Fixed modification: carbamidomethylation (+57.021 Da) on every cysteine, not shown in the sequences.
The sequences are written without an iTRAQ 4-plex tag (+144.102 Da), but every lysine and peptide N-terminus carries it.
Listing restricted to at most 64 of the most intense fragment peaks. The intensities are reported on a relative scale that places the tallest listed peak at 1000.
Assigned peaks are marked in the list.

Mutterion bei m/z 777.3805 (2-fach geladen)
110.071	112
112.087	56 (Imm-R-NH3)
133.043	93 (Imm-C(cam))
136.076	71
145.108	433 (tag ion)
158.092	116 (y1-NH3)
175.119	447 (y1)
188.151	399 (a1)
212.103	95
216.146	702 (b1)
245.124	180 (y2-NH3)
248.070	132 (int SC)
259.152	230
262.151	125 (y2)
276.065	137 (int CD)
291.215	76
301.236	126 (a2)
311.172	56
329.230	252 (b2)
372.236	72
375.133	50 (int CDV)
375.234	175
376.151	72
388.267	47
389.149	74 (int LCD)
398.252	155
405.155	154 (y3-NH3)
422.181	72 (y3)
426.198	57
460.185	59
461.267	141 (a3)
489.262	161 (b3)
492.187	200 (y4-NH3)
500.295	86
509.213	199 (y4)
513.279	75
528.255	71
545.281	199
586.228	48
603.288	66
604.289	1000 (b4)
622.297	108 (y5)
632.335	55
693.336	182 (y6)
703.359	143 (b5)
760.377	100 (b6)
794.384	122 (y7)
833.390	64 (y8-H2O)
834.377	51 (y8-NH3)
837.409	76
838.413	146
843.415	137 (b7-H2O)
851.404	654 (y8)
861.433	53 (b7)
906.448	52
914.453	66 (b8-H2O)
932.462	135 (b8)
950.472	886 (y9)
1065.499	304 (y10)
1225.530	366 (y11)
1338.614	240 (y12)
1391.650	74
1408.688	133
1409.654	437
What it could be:
1. ALCDVGTAISCSR | firm, 99%
PTMs: only the fixed ones; Chemical formula: C59[13C]3H108N19[15N]O22S2; Calculated mass: 1552.7459 Da; Error: +0.3 ppm; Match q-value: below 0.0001; Taxon: Mus musculus; Neutral mass: 1552.746 Da; Order not shown by the fragments: none

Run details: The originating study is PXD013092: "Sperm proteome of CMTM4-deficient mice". The specimen is from Mus musculus. Sample details: material: sperm; itraq mix: Cmtm4 knockout and wild type. Digested with trypsin. The spectra were recorded on Q Exactive.